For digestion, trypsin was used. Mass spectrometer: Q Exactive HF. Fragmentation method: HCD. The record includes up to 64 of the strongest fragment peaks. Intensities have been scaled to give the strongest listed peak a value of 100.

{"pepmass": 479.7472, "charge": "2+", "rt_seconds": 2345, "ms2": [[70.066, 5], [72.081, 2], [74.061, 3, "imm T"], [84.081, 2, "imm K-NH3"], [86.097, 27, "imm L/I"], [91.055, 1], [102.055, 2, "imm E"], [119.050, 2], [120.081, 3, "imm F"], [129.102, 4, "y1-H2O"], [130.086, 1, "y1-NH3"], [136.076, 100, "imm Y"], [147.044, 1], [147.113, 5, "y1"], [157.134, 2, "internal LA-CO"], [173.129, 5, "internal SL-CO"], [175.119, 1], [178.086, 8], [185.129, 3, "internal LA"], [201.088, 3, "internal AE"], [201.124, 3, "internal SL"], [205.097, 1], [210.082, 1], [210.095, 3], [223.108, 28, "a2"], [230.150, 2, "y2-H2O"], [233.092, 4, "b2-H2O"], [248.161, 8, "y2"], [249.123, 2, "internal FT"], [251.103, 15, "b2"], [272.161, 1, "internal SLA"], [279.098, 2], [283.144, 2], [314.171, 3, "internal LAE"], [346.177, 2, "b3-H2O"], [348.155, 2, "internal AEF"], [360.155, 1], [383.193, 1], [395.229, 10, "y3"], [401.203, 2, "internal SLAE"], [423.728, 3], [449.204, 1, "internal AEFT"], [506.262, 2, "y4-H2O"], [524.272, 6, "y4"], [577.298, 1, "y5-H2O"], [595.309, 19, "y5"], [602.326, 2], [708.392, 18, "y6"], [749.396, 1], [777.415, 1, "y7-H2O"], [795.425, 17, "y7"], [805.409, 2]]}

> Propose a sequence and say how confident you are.
YSLAEFTK
Posterior probability: 99%

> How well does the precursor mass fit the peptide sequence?
Error in ppm: -0.9 (calculated m/z 479.7477).

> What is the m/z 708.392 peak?
The signal at m/z 708.392 is annotated y6: the last 6 residues (LAEFTK), charge 1+.

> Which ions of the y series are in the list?
y1, y2, y3, y4, y5, y6 and y7.

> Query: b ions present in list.
b2.